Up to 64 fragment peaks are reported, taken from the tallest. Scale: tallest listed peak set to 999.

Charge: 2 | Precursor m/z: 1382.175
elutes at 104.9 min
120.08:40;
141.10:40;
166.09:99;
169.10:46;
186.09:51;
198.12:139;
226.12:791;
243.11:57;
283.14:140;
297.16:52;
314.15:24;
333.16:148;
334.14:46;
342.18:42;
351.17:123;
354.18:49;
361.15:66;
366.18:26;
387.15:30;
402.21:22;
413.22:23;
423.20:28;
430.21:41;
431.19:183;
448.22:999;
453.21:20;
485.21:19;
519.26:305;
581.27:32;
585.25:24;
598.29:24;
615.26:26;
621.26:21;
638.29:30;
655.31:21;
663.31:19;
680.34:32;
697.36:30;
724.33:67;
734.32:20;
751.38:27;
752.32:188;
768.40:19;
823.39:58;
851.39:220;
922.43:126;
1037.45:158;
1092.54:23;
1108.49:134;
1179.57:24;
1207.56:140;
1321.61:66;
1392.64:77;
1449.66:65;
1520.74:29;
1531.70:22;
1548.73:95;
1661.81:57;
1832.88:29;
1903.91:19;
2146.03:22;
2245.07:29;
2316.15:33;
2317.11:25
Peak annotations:
F immonium	120.08
int AP-28	141.10
y1	166.09
int AP	169.10
int NA	186.09
int PQ-28	198.12
int PQ	226.12
int NQ	243.11
int PQG	283.14
int APQ	297.16
int ANQ	314.15
y3-18	333.16
y3-17	334.14
int NQV	342.18
y3	351.17
int APQG	354.18
int VEH	366.18
b4	387.15
int HVAD	423.20
y4-18	430.21
y4-17	431.19
y4	448.22
y5	519.26
b6	615.26
a7	724.33
b7-18	734.32
b7	752.32
a8	823.39
b8	851.39
b9	922.43
b10	1037.45
b11	1108.49
b12	1207.56
b13	1321.61
b14	1392.64
b15	1449.66
a16	1520.74
b16-17	1531.70
b16	1548.73
b17	1661.81
b19	1832.88
b20	1903.91
b23	2245.07
Rank 1: DGVDVEHVADAVNAGVLGNANQVAPQGF
Confidence: secure
Modified residues: none
Calculated monoisotopic mass: 2762.3260 Da
Backbone bonds with an ion: 19 of 27
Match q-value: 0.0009
Measured neutral mass: 2762.335 Da
Order taken from the database: D1-D4, V5-E6, G18-N19, N21-V23, Q26-G27

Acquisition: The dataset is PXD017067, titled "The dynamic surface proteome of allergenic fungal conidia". The sample: strain: CEA10; material: resting conidia. Protease used: trypsin. The data come from Q Exactive.